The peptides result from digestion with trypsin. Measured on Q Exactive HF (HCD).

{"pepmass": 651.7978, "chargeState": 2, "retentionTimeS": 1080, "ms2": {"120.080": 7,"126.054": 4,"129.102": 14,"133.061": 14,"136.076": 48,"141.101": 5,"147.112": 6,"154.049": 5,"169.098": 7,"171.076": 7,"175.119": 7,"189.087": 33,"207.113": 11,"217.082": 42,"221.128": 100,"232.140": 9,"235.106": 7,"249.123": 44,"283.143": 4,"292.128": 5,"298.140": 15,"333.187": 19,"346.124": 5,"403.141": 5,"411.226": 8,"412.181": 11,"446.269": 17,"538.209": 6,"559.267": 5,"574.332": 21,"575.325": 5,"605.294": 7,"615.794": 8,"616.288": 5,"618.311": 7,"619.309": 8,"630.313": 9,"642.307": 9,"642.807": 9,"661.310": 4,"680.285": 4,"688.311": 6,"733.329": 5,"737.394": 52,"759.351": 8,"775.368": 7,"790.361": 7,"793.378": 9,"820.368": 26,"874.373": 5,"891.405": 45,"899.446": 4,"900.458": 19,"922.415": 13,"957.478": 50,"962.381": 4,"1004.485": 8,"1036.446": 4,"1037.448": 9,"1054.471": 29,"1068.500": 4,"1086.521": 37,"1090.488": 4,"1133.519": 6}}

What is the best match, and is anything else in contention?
{"SEEGYYQITGR": "probable, 90%"}

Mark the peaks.
* 136.076 = imm. Y
* 175.119 = y1
* 189.087 = a2
* 217.082 = b2
* 232.140 = y2
* 292.128 = internal-YQ
* 333.187 = y3
* 346.124 = b3
* 403.141 = b4
* 446.269 = y4
* 574.332 = y5
* 737.394 = y6
* 900.458 = y7
* 957.478 = y8
* 1068.500 = y9-H2O
* 1086.521 = y9

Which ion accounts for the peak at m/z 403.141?
Peak m/z 403.141 -> b4: the first 4 residues (SEEG), charge 1+.

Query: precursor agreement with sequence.
That is an error of -5.9 ppm, since the calculated m/z is 651.8017.

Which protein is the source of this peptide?
Acetyl-coenzyme A synthetase (LOC118290542, A0A8D3DJI6), residues 544 to 554 (shared; other genes: 1).

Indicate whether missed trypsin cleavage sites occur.
No missed cleavages.